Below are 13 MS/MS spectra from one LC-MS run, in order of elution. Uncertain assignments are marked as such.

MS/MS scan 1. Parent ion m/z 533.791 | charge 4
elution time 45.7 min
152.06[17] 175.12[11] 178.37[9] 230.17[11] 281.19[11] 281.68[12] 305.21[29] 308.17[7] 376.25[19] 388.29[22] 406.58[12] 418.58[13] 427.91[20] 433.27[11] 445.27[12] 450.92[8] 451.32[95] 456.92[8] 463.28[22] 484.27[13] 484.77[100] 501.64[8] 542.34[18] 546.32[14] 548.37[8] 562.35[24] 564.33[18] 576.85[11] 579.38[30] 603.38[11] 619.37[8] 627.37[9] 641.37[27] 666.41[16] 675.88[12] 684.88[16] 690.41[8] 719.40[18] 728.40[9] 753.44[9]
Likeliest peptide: [+304.2071]-ASTSK[+304.2071]S[+79.9663]ESSQK[+304.2071] (prob. 85%); [+304.2071]-ASTS[+79.9663]K[+304.2071]SESSQK[+304.2071] (prob. 10%)
The doubt is over which residue is modified.
Peak identities for the leading candidate: 451.32 [y1], 579.38 [y2], 666.41 [y3], 753.44 [y4], 376.25 [b1], 463.28 [b2], 564.33 [b3], 542.34 [b5++], 562.35 [y2-NH3], 281.68 [y2-NH3++], 445.27 [b2-H2O], 546.32 [b3-H2O], 576.85 [b6-H3PO4++], 641.37 [b7-H3PO4++], 684.88 [b8-H3PO4++], 728.40 [b9-H3PO4++], 305.21 [intact tag]

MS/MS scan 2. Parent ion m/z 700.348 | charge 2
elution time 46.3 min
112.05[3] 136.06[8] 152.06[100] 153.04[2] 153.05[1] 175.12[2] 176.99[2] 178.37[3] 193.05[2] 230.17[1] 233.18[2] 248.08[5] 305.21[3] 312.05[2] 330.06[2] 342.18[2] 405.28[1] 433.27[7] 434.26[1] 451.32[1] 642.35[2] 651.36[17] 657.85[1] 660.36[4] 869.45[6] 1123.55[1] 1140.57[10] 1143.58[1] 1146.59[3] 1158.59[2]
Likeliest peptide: [+304.2071]-QPSLSGS[+79.9663]PSR (prob. 25%); [+304.2071]-QPS[+79.9663]LSGSPSR (prob. 15%); [+304.2071]-QPSLS[+79.9663]GSPSR (prob. 15%); another sequence or form (prob. 45%)
The doubt is over which residue is modified.
Peak identities for the leading candidate: 175.12 [y1], 433.27 [b1], 342.18 [y3-NH3], 869.45 [y9-H3PO4], 405.28 [a1], 651.36 [p-H3PO4++], 305.21 [intact tag]

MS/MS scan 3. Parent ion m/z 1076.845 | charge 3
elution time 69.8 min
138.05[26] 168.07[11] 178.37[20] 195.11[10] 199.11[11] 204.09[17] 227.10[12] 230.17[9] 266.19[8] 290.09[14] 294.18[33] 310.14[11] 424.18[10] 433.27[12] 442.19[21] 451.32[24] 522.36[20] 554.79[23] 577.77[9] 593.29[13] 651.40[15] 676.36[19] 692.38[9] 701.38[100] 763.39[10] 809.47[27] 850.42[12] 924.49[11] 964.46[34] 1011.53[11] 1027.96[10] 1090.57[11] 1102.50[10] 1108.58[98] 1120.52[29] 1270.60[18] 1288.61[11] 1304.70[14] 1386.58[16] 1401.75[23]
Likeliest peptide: [+304.2071]-QENSSNSS[+79.9663]PAPETNPPVPSDGTEAK[+304.2071] (prob. 70%); [+304.2071]-QENSSNS[+79.9663]SPAPETNPPVPSDGTEAK[+304.2071] (prob. 25%)
The doubt is over which residue is modified.
Peak identities for the leading candidate: 451.32 [y1], 522.36 [y2], 651.40 [y3], 809.47 [y5], 924.49 [y6], 1011.53 [y7], 1108.58 [y8], 554.79 [y8++], 1304.70 [y10], 1401.75 [y11], 701.38 [y11++], 433.27 [b1], 676.36 [b3], 763.39 [b4], 850.42 [b5], 964.46 [b6], 1386.58 [b10], 1090.57 [y8-H2O], 692.38 [y11-H2O++], 1120.52 [b8-H3PO4], 1288.61 [b10-H3PO4], 195.11 [internal PP], 199.11 [internal PE-CO], 227.10 [internal PE], 294.18 [internal PPV], 442.19 [internal PETN], 593.29 [internal PPVPSD]

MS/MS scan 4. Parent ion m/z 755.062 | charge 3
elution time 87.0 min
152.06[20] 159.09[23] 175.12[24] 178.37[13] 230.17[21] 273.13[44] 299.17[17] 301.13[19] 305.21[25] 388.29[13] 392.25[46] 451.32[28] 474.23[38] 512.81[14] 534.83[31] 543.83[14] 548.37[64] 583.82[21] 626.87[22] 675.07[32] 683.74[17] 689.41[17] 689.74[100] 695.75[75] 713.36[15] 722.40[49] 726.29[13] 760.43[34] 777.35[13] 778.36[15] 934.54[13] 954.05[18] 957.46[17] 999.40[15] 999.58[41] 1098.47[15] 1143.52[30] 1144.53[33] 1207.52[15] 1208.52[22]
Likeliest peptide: [+304.2071]-SPQLSLS[+79.9663]PRPTS[+79.9663]PK[+304.2071] (prob. 60%); [+304.2071]-SPQLS[+79.9663]LSPRPTS[+79.9663]PK[+304.2071] (prob. 20%); another sequence or form (prob. 20%)
The doubt is over which residue is modified.
Peak identities for the leading candidate: 451.32 [y1], 548.37 [y2], 583.82 [y7++], 392.25 [b1], 534.83 [y7-H3PO4++], 999.58 [b7-H3PO4], 626.87 [b9-H3PO4++], 722.40 [p-H3PO4+++], 305.21 [intact tag]

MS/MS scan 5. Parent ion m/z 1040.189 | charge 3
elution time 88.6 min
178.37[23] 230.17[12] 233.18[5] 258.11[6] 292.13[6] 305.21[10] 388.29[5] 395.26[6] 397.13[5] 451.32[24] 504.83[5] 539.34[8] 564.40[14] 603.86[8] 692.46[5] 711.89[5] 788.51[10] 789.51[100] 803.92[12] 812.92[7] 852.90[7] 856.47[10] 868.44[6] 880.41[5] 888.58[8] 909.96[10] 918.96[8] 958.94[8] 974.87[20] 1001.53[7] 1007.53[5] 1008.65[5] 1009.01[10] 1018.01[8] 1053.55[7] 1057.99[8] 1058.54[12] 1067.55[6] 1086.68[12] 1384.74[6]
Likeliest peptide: [+304.2071]-K[+304.2071]RDS[+79.9663]ESESDET[+79.9663]PTVPQLK[+304.2071] (prob. 70%); [+304.2071]-K[+304.2071]RDS[+79.9663]ESES[+79.9663]DETPTVPQLK[+304.2071] (prob. 25%)
The doubt is over which residue is modified.
Peak identities for the leading candidate: 451.32 [y1], 564.40 [y2], 692.46 [y3], 789.51 [y4], 395.26 [y4++], 888.58 [y5], 1086.68 [y7], 1008.65 [b3], 504.83 [b3++], 539.34 [b4-H3PO4++], 603.86 [b5-H3PO4++], 711.89 [b7-H3PO4++], 812.92 [b9-H3PO4++], 852.90 [b9-H2O++], 1007.53 [p-H3PO4+++], 305.21 [intact tag]

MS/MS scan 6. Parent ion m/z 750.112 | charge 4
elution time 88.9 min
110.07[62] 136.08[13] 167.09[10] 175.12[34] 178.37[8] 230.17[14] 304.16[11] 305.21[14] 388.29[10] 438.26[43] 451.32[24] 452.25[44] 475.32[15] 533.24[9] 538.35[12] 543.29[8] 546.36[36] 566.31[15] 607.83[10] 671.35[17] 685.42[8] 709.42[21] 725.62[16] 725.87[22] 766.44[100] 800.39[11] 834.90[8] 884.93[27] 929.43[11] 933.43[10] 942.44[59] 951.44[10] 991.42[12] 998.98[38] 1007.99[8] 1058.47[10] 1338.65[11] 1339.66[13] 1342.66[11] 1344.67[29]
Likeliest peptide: [+304.2071]-GLAYGHIDT[+79.9663]VVARDSEEEGAGPVDR (prob. 75%); [+304.2071]-GLAYGHIDTVVARDS[+79.9663]EEEGAGPVDR (prob. 20%)
The doubt is over which residue is modified.
Peak identities for the leading candidate: 175.12 [y1], 543.29 [y5], 671.35 [y7], 800.39 [y8], 929.43 [y9], 1058.47 [y10], 991.42 [y18++], 475.32 [b2], 546.36 [b3], 709.42 [b4], 766.44 [b5], 452.25 [b6++], 566.31 [b8++], 884.93 [y17-H3PO4++], 942.44 [y18-H3PO4++], 998.98 [y19-H3PO4++], 607.83 [b9-H3PO4++], 725.62 [p-H3PO4++++], 110.07 [Imm-H], 136.08 [Imm-Y], 305.21 [intact tag], 725.87 [p-H3PO4++++ 13C]

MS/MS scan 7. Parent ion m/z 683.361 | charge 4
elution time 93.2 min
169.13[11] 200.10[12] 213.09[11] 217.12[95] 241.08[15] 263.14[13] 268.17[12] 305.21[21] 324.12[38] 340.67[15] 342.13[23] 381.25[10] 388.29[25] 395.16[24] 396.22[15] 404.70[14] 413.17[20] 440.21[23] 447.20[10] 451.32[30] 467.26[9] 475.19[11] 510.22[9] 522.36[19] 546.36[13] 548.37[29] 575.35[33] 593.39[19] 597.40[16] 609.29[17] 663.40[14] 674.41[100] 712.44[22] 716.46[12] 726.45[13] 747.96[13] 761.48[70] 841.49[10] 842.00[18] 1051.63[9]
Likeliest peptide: [+42.0106]-S[+79.9663]ETAPVAQAASTATEK[+304.2071]PAAAK[+304.2071] (prob. 90%); [+42.0106]-SET[+79.9663]APVAQAASTATEK[+304.2071]PAAAK[+304.2071] (prob. 10%)
The doubt is over which residue is modified.
Peak identities for the leading candidate: 451.32 [y1], 522.36 [y2], 593.39 [y3], 761.48 [y5], 381.25 [y5++], 597.40 [y6++], 712.44 [y8++], 747.96 [y9++], 842.00 [y11++], 241.08 [b2-H3PO4], 342.13 [b3-H3PO4], 413.17 [b4-H3PO4], 510.22 [b5-H3PO4], 609.29 [b6-H3PO4], 268.17 [internal APV], 396.22 [internal PVAQ], 467.26 [internal PVAQA], 663.40 [internal TEK[+304.2071]], 305.21 [intact tag]

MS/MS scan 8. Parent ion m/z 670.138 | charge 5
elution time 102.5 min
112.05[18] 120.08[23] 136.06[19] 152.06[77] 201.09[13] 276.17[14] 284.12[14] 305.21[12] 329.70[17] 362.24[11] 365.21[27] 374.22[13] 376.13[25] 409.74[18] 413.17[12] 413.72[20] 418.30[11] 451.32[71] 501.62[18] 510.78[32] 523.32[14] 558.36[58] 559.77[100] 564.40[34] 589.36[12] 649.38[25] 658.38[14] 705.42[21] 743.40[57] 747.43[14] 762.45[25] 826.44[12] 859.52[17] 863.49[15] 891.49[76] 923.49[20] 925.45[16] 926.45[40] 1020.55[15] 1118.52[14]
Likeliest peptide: [+304.2071]-AAAASAAEAGIAT[+79.9663]PGTEGERDSDDALLK[+304.2071] (prob. 40%); [+304.2071]-AAAASAAEAGIATPGT[+79.9663]EGERDSDDALLK[+304.2071] (prob. 10%); [+304.2071]-AAAASAAEAGIATPGTEGERDS[+79.9663]DDALLK[+304.2071] (prob. 5%); another sequence or form (prob. 45%)
The doubt is over which residue is modified.
Peak identities for the leading candidate: 451.32 [y1], 564.40 [y2], 589.36 [b4], 747.43 [b6], 658.38 [b5-H2O], 305.21 [intact tag]

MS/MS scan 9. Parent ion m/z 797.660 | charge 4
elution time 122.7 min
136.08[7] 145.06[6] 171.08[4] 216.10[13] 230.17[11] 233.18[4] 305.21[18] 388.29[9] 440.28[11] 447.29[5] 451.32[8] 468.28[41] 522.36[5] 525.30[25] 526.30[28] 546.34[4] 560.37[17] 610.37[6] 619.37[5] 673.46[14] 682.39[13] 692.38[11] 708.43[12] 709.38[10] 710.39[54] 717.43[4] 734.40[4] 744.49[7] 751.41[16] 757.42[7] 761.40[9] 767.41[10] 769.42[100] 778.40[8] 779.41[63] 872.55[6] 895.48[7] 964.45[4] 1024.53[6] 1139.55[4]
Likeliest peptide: [+304.2071]-AALLAQYADVT[+79.9663]DEEDEADK[+304.2071]K[+304.2071] (prob. 50%); [+304.2071]-AALLAQY[+79.9663]ADVTDEEDEADK[+304.2071]K[+304.2071] (prob. 40%)
The doubt is over which residue is modified.
Peak identities for the leading candidate: 451.32 [y1], 447.29 [b2], 560.37 [b3], 673.46 [b4], 744.49 [b5], 872.55 [b6], 136.08 [Imm-Y], 305.21 [intact tag]

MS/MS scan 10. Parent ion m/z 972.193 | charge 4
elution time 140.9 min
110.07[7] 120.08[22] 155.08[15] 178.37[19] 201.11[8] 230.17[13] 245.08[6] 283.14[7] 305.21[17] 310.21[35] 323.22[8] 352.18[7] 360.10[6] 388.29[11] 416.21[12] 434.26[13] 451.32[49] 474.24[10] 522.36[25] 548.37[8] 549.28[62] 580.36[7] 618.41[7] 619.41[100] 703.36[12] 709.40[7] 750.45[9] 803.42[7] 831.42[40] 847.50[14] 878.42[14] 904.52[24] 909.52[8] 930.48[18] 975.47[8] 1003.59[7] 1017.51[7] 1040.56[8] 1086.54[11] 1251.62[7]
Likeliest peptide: [+304.2071]-EDPGQVSSFFNS[+79.9663]EEAESGEDEDIVGPMPAK[+304.2071] (prob. 45%); [+304.2071]-EDPGQVSSFFNSEEAES[+79.9663]GEDEDIVGPMPAK[+304.2071] (prob. 40%); [+304.2071]-EDPGQVSS[+79.9663]FFNSEEAESGEDEDIVGPMPAK[+304.2071] (prob. 5%)
The doubt is over which residue is modified.
Peak identities for the leading candidate: 451.32 [y1], 522.36 [y2], 619.41 [y3], 310.21 [y3++], 750.45 [y4], 847.50 [y5], 904.52 [y6], 1003.59 [y7], 434.26 [b1], 549.28 [b2], 703.36 [b4], 831.42 [b5], 930.48 [b6], 1017.51 [b7], 1251.62 [b9], 1086.54 [b8-H2O], 803.42 [a5], 155.08 [internal PG], 245.08 [internal ED], 283.14 [internal PGQ], 360.10 [internal DED], 120.08 [Imm-F], 305.21 [intact tag]

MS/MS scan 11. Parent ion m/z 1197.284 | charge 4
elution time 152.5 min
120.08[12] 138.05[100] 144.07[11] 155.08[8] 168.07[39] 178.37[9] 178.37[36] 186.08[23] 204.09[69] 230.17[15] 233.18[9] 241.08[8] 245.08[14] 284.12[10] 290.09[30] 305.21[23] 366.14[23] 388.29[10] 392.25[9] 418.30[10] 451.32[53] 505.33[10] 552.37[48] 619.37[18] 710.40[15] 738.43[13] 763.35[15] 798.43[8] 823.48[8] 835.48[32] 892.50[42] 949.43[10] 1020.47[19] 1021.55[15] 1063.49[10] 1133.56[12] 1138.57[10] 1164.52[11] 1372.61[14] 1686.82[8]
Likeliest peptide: [+304.2071]-SLNFQEDDDTSRETFAS[+79.9663]DTNEALAS[+79.9663]LDEAQEGPGETK[+304.2071] (prob. 10%); [+304.2071]-SLNFQEDDDTS[+79.9663]RETFASDTNEALAS[+79.9663]LDEAQEGPGETK[+304.2071] (prob. 10%); [+304.2071]-SLNFQEDDDTS[+79.9663]RETFAS[+79.9663]DTNEALASLDEAQEGPGETK[+304.2071] (prob. 10%); [+304.2071]-SLNFQEDDDT[+79.9663]SRETFASDTNEALAS[+79.9663]LDEAQEGPGETK[+304.2071] (prob. 5%); another sequence or form (prob. 65%)
The doubt is over which residue is modified.
Peak identities for the leading candidate: 451.32 [y1], 552.37 [y2], 738.43 [y4], 835.48 [y5], 892.50 [y6], 1021.55 [y7], 392.25 [b1], 505.33 [b2], 619.37 [b3], 1138.57 [b7], 284.12 [internal EGP], 120.08 [Imm-F], 305.21 [intact tag]

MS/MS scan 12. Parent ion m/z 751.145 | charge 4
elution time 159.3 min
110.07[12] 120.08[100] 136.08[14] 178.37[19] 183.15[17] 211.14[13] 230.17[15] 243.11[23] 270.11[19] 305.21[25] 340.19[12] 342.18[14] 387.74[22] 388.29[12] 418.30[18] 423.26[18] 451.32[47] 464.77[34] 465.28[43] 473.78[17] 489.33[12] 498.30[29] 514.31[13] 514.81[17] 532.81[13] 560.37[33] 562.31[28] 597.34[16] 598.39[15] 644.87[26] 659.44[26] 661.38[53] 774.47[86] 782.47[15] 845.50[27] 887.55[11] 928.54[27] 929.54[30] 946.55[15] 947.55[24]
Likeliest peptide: [+304.2071]-GAEVLLEEPLPLETAGES[+79.9663]PSFK[+304.2071] (prob. 80%); [+304.2071]-GAEVLLEEPLPLET[+79.9663]AGESPSFK[+304.2071] (prob. 5%)
The doubt is over which residue is modified.
Peak identities for the leading candidate: 451.32 [y1], 598.39 [y2], 782.47 [y4], 562.31 [b3], 661.38 [b4], 774.47 [b5], 887.55 [b6], 340.19 [internal EPL], 120.08 [Imm-F], 305.21 [intact tag]

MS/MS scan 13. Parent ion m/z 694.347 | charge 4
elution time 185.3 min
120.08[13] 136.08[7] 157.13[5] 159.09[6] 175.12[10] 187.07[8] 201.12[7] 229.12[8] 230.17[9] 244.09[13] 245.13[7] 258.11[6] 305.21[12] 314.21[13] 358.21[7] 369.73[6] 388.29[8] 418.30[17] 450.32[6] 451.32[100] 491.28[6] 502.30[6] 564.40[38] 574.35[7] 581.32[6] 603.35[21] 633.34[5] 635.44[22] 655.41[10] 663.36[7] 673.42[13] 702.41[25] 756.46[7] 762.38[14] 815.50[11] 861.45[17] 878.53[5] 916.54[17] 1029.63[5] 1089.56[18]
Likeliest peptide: [+304.2071]-LSS[+79.9663]VTEDEDQDAALTIVTVLDR (prob. 45%); [+304.2071]-LS[+79.9663]SVTEDEDQDAALTIVTVLDR (prob. 40%); [+304.2071]-LSSVT[+79.9663]EDEDQDAALTIVTVLDR (prob. 5%)
The doubt is over which residue is modified.
Peak identities for the leading candidate: 175.12 [y1], 502.30 [y4], 603.35 [y5], 702.41 [y6], 815.50 [y7], 916.54 [y8], 1029.63 [y9], 418.30 [b1], 574.35 [b3-H3PO4], 673.42 [b4-H3PO4], 258.11 [internal DAA], 305.21 [intact tag]

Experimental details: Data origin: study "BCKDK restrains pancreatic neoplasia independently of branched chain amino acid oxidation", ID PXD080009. Source organism: Mus musculus. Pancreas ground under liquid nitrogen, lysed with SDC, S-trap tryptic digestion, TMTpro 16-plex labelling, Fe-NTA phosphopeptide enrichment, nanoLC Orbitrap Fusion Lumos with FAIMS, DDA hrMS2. Conditions of this sample: material: pancreas tissue; extract: phosphopeptide enrichment (Fe-NTA). The digestion used trypsin. Instrument and fragmentation method: Orbitrap Fusion Lumos, HCD.